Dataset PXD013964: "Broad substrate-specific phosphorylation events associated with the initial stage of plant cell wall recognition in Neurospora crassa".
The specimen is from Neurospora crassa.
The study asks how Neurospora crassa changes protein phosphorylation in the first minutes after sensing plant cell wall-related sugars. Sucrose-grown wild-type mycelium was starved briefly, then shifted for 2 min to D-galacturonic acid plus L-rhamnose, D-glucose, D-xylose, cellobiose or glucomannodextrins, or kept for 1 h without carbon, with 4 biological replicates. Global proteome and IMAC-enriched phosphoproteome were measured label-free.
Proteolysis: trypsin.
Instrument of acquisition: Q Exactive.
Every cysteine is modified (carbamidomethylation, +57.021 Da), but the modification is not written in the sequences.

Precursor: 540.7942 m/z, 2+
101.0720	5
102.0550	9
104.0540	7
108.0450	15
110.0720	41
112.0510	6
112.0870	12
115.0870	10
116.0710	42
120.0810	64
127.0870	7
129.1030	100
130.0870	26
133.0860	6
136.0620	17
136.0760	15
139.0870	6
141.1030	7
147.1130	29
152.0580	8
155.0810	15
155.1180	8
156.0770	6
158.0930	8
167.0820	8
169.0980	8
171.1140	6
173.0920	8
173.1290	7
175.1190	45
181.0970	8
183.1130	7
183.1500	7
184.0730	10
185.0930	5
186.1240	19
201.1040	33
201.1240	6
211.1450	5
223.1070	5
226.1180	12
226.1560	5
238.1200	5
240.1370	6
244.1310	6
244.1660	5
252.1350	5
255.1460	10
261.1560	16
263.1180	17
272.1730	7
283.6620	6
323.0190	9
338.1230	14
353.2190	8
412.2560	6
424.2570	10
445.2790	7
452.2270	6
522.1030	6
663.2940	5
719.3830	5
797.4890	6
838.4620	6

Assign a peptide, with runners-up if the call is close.
GKS(ph)GLLALNK (99%)

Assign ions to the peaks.
129.1030,y1-H2O
147.1130,y1
130.0870,y1-NH3
186.1240,b2
261.1560,y2
255.1460,b3-H3PO4
169.0980,b2-NH3
445.2790,y4
244.1310,y2-NH3
797.4890,y8-H3PO4